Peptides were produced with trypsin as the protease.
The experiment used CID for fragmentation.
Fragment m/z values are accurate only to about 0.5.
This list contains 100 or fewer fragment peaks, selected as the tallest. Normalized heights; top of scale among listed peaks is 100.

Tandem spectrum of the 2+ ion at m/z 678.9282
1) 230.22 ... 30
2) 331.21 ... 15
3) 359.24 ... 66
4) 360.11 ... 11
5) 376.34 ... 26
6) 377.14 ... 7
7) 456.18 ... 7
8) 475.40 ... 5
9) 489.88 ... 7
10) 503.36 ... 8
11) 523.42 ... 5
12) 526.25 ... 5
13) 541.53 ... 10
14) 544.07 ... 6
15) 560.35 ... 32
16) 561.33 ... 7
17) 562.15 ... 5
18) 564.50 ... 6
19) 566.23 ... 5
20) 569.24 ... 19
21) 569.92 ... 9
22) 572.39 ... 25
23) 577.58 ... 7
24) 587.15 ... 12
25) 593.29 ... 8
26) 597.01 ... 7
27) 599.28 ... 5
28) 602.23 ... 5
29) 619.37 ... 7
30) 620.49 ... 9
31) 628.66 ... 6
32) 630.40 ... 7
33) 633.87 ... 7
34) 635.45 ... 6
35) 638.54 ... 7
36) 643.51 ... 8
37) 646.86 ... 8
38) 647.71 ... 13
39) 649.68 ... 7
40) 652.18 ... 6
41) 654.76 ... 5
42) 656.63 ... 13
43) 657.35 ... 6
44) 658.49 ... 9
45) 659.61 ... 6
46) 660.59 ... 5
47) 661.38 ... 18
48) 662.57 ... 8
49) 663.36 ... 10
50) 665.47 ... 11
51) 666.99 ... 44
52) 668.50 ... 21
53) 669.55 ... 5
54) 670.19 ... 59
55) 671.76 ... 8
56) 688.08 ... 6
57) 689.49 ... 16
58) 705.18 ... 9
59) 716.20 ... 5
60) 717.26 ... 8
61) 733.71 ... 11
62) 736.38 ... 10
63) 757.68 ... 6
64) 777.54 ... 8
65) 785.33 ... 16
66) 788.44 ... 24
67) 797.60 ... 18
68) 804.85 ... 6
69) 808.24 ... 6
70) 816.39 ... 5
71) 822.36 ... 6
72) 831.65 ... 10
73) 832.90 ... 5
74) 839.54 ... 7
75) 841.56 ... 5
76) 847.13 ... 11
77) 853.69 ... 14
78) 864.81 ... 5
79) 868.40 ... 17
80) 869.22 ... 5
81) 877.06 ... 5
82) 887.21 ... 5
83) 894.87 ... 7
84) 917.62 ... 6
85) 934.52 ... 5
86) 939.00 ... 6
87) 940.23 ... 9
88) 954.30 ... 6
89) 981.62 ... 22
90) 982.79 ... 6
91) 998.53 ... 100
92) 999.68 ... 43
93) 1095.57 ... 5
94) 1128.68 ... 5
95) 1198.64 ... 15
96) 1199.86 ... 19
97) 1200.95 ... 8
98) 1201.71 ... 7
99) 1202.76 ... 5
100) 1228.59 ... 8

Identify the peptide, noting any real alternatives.
(+229.16)-EPLVEALK(+229.16)
Probability: 0.99

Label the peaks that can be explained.
331.21 [a1], 359.24 [b1], 360.11 [b1 13C], 376.34 [y1], 377.14 [y1 13C], 456.18 [b2], 541.53 [a3], 560.35 [y3], 561.33 [y3 13C], 569.24 [b3], 668.50 [b4], 669.55 [b4 13C], 670.19 [prec-H2O(2+)], 689.49 [y4], 788.44 [y5], 797.60 [b5], 868.40 [b6], 869.22 [b6 13C], 981.62 [b7], 982.79 [b7 13C], 998.53 [y7], 999.68 [y7 13C]